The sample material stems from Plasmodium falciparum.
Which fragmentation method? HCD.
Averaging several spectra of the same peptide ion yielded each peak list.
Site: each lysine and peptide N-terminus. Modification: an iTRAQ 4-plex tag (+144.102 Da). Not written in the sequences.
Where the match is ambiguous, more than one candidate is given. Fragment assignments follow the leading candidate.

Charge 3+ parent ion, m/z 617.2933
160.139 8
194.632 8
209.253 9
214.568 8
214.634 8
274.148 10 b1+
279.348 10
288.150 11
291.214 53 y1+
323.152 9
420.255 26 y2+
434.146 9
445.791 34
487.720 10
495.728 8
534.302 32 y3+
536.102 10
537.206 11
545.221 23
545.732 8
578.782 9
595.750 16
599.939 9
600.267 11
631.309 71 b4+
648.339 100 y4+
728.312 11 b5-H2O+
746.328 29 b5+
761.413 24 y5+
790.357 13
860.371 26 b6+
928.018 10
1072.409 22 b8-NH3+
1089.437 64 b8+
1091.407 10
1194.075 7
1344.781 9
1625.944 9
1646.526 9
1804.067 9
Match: ELDEDNNDINNEK
ID confidence: 99%
Competing matches: none close
PTMs: only the fixed ones
Formula: C69[13C]6H120N20[15N]2O32
Bond coverage: 9 of 12
Order not fixed by the main ion series: L2-E4, N7-D8